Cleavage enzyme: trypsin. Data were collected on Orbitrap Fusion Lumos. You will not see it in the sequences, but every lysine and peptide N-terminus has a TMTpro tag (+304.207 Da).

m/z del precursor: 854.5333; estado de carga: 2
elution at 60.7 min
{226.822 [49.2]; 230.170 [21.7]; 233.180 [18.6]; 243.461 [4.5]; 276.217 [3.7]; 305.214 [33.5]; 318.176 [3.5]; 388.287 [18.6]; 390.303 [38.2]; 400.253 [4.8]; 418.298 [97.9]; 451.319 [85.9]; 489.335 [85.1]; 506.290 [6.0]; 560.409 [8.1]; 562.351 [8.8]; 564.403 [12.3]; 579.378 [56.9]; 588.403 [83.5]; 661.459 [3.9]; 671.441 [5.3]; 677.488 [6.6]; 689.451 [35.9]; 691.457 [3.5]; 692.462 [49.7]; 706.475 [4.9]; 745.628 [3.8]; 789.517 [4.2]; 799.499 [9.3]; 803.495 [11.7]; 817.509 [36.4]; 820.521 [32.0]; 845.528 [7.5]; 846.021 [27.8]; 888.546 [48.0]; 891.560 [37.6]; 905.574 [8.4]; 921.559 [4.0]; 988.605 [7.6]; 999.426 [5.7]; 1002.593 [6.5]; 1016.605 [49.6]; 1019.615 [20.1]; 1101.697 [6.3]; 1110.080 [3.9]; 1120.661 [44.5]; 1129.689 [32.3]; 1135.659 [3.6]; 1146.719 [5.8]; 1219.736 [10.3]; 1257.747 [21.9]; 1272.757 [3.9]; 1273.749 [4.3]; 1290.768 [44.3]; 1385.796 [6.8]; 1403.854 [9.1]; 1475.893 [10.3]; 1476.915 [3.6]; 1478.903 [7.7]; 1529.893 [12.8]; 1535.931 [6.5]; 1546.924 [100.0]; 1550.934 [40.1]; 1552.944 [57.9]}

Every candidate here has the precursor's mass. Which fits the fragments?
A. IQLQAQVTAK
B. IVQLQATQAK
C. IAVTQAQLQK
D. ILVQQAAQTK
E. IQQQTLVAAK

Answer: C, IAVTQAQLQK.

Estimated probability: 99%
Fragment annotation: 305.214 whole tag; 390.303 a1; 418.298 b1; 451.319 y1; 489.335 b2; 560.409 a3; 562.351 y2-NH3; 579.378 y2; 588.403 b3; 661.459 a4; 671.441 b4-H2O; 689.451 b4; 692.462 y3; 789.517 a5; 799.499 b5-H2O; 803.495 y4-NH3; 817.509 b5; 820.521 y4; 845.528 precursor-H2O(2+); 846.021 precursor-NH3(2+); 888.546 b6; 891.560 y5; 988.605 a7; 1002.593 y6-NH3; 1016.605 b7; 1019.615 y6; 1101.697 a8; 1120.661 y7; 1129.689 b8; 1219.736 y8; 1257.747 b9; 1272.757 y9-H2O; 1273.749 y9-NH3; 1290.768 y9